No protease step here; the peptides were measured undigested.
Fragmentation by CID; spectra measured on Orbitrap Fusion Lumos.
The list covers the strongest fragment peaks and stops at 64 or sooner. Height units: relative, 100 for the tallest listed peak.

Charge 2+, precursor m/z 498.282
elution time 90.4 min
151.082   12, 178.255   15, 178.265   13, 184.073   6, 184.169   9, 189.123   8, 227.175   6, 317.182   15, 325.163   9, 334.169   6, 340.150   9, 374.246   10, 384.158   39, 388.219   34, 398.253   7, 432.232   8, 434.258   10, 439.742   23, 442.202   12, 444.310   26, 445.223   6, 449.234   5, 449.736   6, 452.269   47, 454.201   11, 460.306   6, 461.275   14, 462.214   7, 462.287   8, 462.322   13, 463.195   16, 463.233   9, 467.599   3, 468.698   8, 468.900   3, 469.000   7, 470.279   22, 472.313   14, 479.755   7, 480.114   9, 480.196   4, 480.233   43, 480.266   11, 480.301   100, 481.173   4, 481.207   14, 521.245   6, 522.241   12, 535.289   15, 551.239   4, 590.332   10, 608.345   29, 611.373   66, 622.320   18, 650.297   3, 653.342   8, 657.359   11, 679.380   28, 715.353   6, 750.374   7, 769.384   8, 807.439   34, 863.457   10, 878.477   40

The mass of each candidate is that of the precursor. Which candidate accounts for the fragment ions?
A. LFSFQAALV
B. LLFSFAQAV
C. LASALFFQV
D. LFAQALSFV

B, i.e. LLFSFAQAV.

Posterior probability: 99%
Peaks accounted for:
y2 189.123
b2 227.175
y3 317.182
b3 374.246
y4 388.219
b4 461.275
y5 535.289
b5-H2O 590.332
b5 608.345
y6 622.320
b6 679.380
y7 769.384
b7 807.439
b8 878.477